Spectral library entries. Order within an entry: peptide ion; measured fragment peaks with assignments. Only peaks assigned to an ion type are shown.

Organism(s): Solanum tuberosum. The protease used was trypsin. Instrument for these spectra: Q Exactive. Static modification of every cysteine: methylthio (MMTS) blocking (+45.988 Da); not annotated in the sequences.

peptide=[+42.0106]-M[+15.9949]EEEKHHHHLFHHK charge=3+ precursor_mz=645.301
102.0559	8	imm. E
110.0726	100	imm. H
129.1024	28	y1-H2O
147.1103	16	y1
162.0591	6	a1
190.0540	42	b1
247.1319	6	int(HH-CO)
255.0997	7	b2-CH4SO
259.0913	6	int(EE)
266.1604	19	y2-H2O
275.1257	20	int(HH)
284.1715	22	y2
319.0968	4	b2
398.2193	4	int(HLF)
403.2186	3	y3-H2O
409.7253	4	y6 2+
421.2282	8	y3
478.2550	5	y7 2+
535.2787	6	int(HHLF)
546.7821	4	y8 2+
568.3005	7	y4
615.3128	6	y9 2+
623.9675	11	precursor-CH4SO 3+
627.2660	2	b9 2+
639.2907	2	precursor-H2O 3+
679.3546	3	y10 2+
681.3832	9	y5
799.3943	6	y12-H2O 2+
818.4435	13	y6
824.3267	5	b6-H2O
825.8674	3	b12 2+
863.9211	6	y13-H2O 2+
872.9223	9	y13 2+
915.3970	4	b7-CH4SO
955.5011	7	y7
979.3954	3	b7
1052.4545	3	b8-CH4SO
1092.5615	4	y8
Certainty: confident